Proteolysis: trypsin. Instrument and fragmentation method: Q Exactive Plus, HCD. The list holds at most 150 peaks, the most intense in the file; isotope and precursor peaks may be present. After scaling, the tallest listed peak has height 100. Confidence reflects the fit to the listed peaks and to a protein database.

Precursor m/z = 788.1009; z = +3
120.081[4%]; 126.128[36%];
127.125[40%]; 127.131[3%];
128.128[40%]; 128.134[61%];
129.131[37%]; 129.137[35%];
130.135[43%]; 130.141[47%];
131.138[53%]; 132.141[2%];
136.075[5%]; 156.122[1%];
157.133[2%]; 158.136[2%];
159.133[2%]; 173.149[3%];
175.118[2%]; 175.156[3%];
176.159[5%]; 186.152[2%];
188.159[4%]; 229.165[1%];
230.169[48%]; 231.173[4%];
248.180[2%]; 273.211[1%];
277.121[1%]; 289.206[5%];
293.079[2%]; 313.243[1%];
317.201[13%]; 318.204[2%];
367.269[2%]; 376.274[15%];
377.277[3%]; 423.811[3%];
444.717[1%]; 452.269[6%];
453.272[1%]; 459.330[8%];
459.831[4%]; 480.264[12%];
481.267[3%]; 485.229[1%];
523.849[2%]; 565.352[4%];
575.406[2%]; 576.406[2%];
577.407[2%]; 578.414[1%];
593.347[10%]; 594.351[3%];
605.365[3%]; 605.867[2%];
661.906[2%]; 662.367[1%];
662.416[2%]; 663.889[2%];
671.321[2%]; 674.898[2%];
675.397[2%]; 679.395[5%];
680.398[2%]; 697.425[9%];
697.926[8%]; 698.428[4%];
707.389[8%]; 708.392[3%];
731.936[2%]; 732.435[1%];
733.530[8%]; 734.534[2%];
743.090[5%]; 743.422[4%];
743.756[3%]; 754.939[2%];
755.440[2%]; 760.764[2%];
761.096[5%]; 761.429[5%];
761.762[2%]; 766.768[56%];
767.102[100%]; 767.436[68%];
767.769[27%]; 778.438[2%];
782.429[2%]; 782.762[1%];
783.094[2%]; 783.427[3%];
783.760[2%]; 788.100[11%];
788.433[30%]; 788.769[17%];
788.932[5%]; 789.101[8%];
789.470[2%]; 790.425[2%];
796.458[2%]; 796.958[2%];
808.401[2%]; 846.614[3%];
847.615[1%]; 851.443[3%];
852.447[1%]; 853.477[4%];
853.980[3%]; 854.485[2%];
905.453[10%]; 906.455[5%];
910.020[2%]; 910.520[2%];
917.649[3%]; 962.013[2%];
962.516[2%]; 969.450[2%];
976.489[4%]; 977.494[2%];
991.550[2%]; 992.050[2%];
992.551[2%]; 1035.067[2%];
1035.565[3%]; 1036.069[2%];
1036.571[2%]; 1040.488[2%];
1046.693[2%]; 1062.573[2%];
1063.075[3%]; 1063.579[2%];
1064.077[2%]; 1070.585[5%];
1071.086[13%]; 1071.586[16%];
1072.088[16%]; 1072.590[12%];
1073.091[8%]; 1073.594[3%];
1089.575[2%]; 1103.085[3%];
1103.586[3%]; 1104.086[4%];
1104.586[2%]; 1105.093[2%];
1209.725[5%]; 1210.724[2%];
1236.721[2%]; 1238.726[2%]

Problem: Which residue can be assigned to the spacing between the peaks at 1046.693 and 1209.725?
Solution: Difference 163.032, in line with methionine (M) with dioxidation (residue mass 163.030).

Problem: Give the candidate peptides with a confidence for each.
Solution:
1) [+229.1629]-SYLNM[+15.9949]DAIM[+31.9898]EAIK[+229.1629]K[+229.1629]: 0.90

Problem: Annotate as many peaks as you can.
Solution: tag reporter (126.13), tag reporter (127.13), tag reporter (127.13), tag reporter (128.13), tag reporter (128.13), tag reporter (129.13), tag reporter (129.14), tag reporter (130.14), tag reporter (130.14), tag reporter (131.14), tag reporter isotope (132.14), Y immonium (136.08), tag ion (230.17), tag ion isotope (231.17), a1 (289.21), b1 (317.20), b1 isotope (318.20), y2++ (367.27), y1 (376.27), y1 isotope (377.28), y3++ (423.81), a2 (452.27), a2 isotope (453.27), y4++ (459.33), y4++ isotope (459.83), b2 (480.26), b2 isotope (481.27), y5++ (523.85), a3 (565.35), b3 (593.35), b3 isotope (594.35), y6++ (605.37), y6++ isotope (605.87), y7++ (661.91), a4 (679.40), a4 isotope (680.40), y8++ (697.43), y8++ isotope (697.93), y8++ 2nd isotope (698.43), b4 (707.39), b4 isotope (708.39), y2 (733.53), y2 isotope (734.53), y9++ (754.94), y9++ isotope (755.44), precursor-CH4SO+++ (766.77), precursor-CH4SO+++ isotope (767.10), precursor-CH4SO+++ 2nd isotope (767.44), precursor-CH4SO+++ 3rd isotope (767.77), precursor-NH3+++ (782.43), precursor-NH3+++ isotope (782.76), precursor-NH3+++ 2nd isotope (783.09), precursor-NH3+++ 3rd isotope (783.43), precursor+++ (788.10), precursor+++ isotope (788.43), precursor+++ 2nd isotope (788.77), precursor+++ 3rd isotope (789.10), b5-CH4SO (790.43), y3 (846.61), y3 isotope (847.62), b6-CH4SO (905.45), b6-CH4SO isotope (906.46), y4 (917.65), b6 (969.45), b7-CH4SO (976.49), b7-CH4SO isotope (977.49), b7 (1040.49), y5 (1046.69), b8-CH4SO (1089.58), y6 (1209.73), y6 isotope (1210.72)

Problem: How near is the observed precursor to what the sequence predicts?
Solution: We calculate m/z 788.1037, so the error is -3.5 ppm.

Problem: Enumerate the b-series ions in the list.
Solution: b1, b2, b3, b4, b6 and b7.

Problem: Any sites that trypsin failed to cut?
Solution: 1, located after K13.

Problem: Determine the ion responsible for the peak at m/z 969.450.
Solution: The ion at m/z 969.450 is b6, corresponding to the first 6 residues (SYLNMD), charge 1+.